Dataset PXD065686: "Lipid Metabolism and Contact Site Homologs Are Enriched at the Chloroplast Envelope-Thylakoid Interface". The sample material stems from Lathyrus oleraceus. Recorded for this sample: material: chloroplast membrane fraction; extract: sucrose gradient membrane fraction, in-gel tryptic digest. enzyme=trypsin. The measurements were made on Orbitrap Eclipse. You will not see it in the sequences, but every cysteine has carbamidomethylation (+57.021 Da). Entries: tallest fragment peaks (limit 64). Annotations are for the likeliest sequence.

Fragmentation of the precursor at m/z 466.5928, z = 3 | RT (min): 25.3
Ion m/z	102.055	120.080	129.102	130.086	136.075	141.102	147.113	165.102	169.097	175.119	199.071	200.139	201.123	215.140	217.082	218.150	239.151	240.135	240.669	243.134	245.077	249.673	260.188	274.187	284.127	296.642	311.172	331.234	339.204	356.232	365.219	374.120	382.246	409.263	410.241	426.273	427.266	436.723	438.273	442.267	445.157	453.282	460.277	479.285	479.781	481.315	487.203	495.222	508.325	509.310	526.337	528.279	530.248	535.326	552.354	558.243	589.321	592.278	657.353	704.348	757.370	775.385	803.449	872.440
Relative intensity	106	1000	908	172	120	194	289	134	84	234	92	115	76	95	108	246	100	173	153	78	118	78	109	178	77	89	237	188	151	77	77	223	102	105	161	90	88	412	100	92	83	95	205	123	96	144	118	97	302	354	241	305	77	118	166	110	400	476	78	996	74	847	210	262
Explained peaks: E immonium = 102.055; b2-H2O 2+ = 120.080; y1-H2O = 129.102; y1-NH3 = 130.086; int(AP-CO) = 141.102; y1 = 147.113; int(AP) = 169.097; y2-H2O = 200.139; y2-NH3 = 201.123; int(EL-CO) = 215.140; int(N(+0.98)E-CO) = 217.082; y2 = 218.150; b2-H2O = 239.151; b2-NH3 = 240.135; int(EL) = 243.134; int(N(+0.98)E) = 245.077; int(PAN(+0.98)) = 284.127; y3 = 331.234; b3-NH3 = 339.204; b3 = 356.232; int(N(+0.98)EE) = 374.120; y8 2+ = 436.723; b4-NH3 = 438.273; y4-H2O = 442.267; int(AN(+0.98)EE) = 445.157; y4 = 460.277; int(N(+0.98)EEL) = 487.203; b5-H2O = 508.325; b5-NH3 = 509.310; b5 = 526.337; y5 = 589.321; y6 = 704.348; y7-H2O = 757.370; y7 = 775.385; y8 = 872.440
Likeliest peptide: QKVVAPAN(+0.98)EELAK - very high
Formula: C61H104N16O21
Calculated monoisotopic mass: 1396.7562 Da
Precursor mass error: +0.3 ppm
Explained intensity: 69%
Bonds covered: 9 of 12
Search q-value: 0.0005
Protein's organism: Pisum sativum
Precursor neutral mass: 1396.757 Da
Residues the ladder does not order: Q1-V3, V4-A5